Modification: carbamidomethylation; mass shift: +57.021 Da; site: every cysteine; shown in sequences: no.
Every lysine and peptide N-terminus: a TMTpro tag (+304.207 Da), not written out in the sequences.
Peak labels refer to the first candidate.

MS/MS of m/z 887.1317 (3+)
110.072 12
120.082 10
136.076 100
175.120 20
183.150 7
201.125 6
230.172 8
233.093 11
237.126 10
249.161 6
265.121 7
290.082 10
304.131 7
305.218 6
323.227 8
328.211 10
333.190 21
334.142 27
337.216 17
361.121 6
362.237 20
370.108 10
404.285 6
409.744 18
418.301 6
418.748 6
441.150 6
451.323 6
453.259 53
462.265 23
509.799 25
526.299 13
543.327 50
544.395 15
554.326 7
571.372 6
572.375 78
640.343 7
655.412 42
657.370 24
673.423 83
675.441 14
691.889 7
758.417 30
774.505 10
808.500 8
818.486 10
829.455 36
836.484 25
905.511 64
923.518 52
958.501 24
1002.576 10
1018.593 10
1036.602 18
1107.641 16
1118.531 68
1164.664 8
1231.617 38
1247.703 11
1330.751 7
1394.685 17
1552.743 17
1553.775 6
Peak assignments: 136.08 is immonium Y, 673.42 is b4, 572.38 is b3, 1118.53 is y10, 905.51 is b6-H2O, 923.52 is b6, 543.33 is y5, 655.41 is b4-H2O, 1231.62 is y11, 829.46 is y8, 758.42 is y7, 836.48 is b5, 958.50 is y9, 657.37 is y6, 333.19 is y3, 362.24 is b1, 175.12 is y1, 1036.60 is b7, 1552.74 is y14, 1394.69 is y12, 1107.64 is b8, 526.30 is y5-NH3, 1247.70 is b10-H2O, 290.08 is internal-CE, 1018.59 is b7-H2O, 237.13 is internal-TY-CO, 1164.66 is b9, 265.12 is internal-TY, 640.34 is y6-NH3, 361.12 is internal-CEA, 305.22 is intact tag, 201.13 is internal-SL
Peptide matches:
#1 GPITYSLAGTYICEATNPIGTR (prob. 0.99)
PTMs: only the fixed ones | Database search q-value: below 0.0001 | Taxon: Mus musculus | Neutral mass: 2658.373 Da | Residues whose order the peaks leave open: P2-I3, P18-I19, G20-T21

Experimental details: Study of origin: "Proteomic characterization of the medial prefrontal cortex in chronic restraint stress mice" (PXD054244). In terms of species, the sample is from Mus musculus. Sample details: material: medial prefrontal cortex. Proteins were proteolysed with trypsin. These spectra were measured on Orbitrap Fusion Lumos.